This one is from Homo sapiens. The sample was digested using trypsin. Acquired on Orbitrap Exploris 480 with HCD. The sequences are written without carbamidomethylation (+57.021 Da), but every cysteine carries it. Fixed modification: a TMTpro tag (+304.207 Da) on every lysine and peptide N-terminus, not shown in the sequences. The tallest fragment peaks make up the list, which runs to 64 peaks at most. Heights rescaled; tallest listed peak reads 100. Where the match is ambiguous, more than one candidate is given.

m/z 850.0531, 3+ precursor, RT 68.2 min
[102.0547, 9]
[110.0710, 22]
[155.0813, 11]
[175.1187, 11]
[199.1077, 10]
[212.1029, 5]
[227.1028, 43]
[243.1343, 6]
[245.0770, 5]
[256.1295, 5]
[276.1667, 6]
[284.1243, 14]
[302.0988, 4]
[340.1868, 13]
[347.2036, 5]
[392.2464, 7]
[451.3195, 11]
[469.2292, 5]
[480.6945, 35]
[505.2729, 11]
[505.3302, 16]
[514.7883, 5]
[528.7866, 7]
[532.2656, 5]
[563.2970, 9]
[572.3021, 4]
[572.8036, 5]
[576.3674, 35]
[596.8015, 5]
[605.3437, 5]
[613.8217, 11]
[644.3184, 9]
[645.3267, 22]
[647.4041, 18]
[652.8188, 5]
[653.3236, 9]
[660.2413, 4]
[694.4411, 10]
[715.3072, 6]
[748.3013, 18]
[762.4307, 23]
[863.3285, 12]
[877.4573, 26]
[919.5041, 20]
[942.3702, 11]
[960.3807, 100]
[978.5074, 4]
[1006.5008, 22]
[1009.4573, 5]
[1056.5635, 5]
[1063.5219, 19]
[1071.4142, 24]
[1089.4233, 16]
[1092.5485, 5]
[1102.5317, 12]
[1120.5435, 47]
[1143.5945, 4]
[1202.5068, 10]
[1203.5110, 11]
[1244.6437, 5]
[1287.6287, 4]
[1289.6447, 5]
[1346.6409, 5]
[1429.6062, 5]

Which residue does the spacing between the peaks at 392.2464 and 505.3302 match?
The spacing of 113.0838 matches leucine or isoleucine (L/I), whose residue mass is 113.0841.

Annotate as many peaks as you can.
102.0547 (immonium E); 155.0813 (internal GP); 175.1187 (y1); 199.1077 (internal PE-CO); 212.1029 (internal GGP); 227.1028 (internal PE); 243.1343 (internal EL); 245.0770 (internal DE); 276.1667 (y2); 284.1243 (internal GPE); 302.0988 (internal ADD); 340.1868 (internal PEL); 347.2036 (y3); 392.2464 (b1); 469.2292 (internal PELE); 480.6945 (y8++); 505.2729 (y5); 505.3302 (b2); 576.3674 (b3); 647.4041 (b4); 748.3013 (y6); 762.4307 (b5); 863.3285 (y7); 877.4573 (b6); 942.3702 (y8-H2O); 960.3807 (y8); 978.5074 (a7); 1006.5008 (b7); 1063.5219 (b8); 1071.4142 (y9-H2O); 1089.4233 (y9); 1092.5485 (a9); 1102.5317 (b9-H2O); 1120.5435 (b9); 1202.5068 (y10); 1203.5110 (y10 isotope); 1346.6409 (b11)

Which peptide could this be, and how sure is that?
SLAADDEGGPELEPDY(+79.97)GTATR
Probability: 99%